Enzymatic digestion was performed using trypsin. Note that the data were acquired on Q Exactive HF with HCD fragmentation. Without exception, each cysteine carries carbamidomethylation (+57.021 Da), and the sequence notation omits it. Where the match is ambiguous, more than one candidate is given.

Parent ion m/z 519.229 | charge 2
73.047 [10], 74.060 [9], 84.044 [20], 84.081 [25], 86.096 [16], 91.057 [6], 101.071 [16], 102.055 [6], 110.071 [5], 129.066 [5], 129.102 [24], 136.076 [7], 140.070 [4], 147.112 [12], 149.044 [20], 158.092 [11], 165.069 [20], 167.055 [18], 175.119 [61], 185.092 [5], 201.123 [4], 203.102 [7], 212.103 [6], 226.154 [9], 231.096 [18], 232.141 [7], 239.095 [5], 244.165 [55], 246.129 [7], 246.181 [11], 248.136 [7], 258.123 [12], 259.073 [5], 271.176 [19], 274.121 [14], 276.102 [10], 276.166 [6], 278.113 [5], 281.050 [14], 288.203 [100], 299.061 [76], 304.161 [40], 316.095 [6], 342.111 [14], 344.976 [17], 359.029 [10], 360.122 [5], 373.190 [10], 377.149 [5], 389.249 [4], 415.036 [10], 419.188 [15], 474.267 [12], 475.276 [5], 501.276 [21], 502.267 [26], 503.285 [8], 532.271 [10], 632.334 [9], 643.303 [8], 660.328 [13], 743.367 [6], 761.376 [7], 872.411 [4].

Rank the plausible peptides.
ETM[Oxidation]QIDER - 99%

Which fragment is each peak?
74.060 imm T; 84.044 imm E-H2O; 86.096 imm L/I; 101.071 imm Q; 102.055 a1+; 158.092 y1-NH3+; 175.119 y1+; 203.102 a2+; 231.096 b2+; 258.123 y4-NH3++; 304.161 y2+; 360.122 b3-H2O+; 377.149 internal TM[Oxidation]Q; 419.188 y3+; 532.271 y4+; 643.303 y5-NH3+; 660.328 y5+; 743.367 y6-CH4SO+

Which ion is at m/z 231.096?
Peak at m/z 231.096, assigned b2+: the first 2 residues (ET), charge 1+.

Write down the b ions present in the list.
b2.

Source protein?
Pre-mRNA-splicing factor SLU7 (SLU7, O95391, Homo sapiens), residues 541 to 548.